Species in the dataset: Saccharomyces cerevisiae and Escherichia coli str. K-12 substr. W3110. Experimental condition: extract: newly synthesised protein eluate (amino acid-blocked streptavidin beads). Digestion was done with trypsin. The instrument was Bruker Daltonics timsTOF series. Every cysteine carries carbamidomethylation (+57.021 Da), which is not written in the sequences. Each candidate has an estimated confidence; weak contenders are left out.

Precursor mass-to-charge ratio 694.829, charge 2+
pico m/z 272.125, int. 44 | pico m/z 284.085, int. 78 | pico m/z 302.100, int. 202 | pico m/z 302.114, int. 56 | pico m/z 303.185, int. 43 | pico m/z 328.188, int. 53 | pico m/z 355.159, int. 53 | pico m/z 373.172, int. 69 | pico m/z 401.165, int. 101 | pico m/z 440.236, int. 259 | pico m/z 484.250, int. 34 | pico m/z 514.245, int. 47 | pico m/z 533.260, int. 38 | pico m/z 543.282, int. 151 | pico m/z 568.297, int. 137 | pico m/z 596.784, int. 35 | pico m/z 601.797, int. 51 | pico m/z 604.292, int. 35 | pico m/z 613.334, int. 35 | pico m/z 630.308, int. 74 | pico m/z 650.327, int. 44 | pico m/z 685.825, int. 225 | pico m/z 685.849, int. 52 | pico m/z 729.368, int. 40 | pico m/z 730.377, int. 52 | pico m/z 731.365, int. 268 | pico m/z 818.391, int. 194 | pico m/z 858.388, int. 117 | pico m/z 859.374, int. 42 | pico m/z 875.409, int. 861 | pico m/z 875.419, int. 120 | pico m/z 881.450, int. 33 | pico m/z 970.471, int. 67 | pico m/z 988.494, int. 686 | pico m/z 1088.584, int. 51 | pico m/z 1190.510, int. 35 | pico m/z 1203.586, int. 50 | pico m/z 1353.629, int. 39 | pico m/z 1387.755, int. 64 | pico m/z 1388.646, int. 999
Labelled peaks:
ion	m/z
GDV internal	272.13
b3-H2O	284.09
b3	302.10
DVL internal	328.19
a4	373.17
b4	401.17
y4	440.24
b5	514.25
y5	568.30
y11^2+	601.80
y12^2+	630.31
precursor-H2O^2+	685.83
y6	731.37
y7	818.39
y8-NH3	858.39
y8	875.41
y9	988.49
precursor	1388.65
Leading candidate: EGDVLGSYQHGAR
Confidence: confident, 99%
Chemical formula: C58H89N19O21
Monoisotopic mass: 1387.6480 Da
Intensity explained: 79%
Taxon: Escherichia coli
Peptide ends: one end was not made by the enzyme
Order not fixed by the main ion series: H10-R13